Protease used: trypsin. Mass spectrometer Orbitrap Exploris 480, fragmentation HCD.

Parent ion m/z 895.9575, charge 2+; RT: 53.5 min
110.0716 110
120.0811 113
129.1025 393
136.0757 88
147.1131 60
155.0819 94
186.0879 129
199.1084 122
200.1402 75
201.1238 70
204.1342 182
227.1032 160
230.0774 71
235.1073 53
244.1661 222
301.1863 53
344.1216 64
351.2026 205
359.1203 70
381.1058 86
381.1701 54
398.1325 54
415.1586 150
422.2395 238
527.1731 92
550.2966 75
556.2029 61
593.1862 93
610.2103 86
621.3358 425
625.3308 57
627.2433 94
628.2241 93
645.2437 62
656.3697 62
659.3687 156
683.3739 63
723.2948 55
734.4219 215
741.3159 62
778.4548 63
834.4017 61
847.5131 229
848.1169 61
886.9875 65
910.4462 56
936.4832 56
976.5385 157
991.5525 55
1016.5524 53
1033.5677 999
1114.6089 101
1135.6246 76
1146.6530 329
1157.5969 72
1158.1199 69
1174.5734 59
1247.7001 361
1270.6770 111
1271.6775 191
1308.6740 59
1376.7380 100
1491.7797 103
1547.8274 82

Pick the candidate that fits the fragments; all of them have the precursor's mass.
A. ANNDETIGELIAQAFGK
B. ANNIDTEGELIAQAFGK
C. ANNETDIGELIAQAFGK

(A)
Matches (b and y ions) = 17 for A, 12 for B and 14 for C.

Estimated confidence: very likely, 90%
Identified fragments:
1033.5677: y10
621.3358: y6
129.1025: y1-18
1247.7001: y12
1146.6530: y11
422.2395: y4
847.5131: y8
734.4219: y7
351.2026: y3
204.1342: y2
976.5385: y9
415.1586: b4
186.0879: b2
120.0811: immonium F
1491.7797: y14
1376.7380: y13
627.2433: b6-18
628.2241: b6-17
527.1731: b5-17
550.2966: y5
230.0774: internal ND
359.1203: internal NDE
344.1216: internal NND
645.2437: b6
741.3159: b7-17
147.1131: y1
398.1325: b4-17
1016.5524: y10-17